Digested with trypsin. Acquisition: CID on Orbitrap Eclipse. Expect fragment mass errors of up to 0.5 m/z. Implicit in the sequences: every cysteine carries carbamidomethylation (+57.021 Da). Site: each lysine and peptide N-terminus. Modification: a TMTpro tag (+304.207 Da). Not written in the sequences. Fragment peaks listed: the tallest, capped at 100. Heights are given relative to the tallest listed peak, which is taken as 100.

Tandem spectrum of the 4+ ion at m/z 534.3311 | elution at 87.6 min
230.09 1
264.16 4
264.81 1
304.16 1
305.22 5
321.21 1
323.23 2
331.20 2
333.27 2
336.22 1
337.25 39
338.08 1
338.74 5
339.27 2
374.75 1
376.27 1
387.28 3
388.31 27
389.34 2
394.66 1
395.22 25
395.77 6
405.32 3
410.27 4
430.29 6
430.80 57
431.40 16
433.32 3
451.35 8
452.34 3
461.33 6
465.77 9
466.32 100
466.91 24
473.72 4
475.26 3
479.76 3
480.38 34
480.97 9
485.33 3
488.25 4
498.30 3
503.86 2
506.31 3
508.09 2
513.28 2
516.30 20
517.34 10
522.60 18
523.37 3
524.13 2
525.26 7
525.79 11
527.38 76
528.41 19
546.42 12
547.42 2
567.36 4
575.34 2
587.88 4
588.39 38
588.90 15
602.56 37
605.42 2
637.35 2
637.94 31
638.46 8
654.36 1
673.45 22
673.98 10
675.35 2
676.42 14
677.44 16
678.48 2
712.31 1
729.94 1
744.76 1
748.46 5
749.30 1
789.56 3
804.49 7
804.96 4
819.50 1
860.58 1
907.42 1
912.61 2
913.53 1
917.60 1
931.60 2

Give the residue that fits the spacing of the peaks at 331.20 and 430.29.
The spacing of 99.09 matches valine (V), whose residue mass is 99.07.

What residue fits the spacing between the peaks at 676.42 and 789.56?
The spacing of 113.14 matches leucine or isoleucine (L/I), whose residue mass is 113.08.

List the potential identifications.
ATAGALAAMLKPVGVR
Confidence: 0.99

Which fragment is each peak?
331.20 (y3), 430.29 (y4), 527.38 (y5), 480.38 (y6 2+), 602.56 (y8 2+), 637.94 (y9 2+), 673.45 (y10 2+), 676.42 (b5), 789.56 (b6), 395.22 (b6 2+), 430.80 (b7 2+), 931.60 (b8), 466.32 (b8 2+), 588.39 (b10 2+), 804.49 (b11 2+), 528.41 (y5 iso1)

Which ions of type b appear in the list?
b5, b6, b7, b8, b10 and b11.

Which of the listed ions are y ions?
y3, y4, y5, y6, y8, y9 and y10.

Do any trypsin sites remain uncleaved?
Zero missed sites.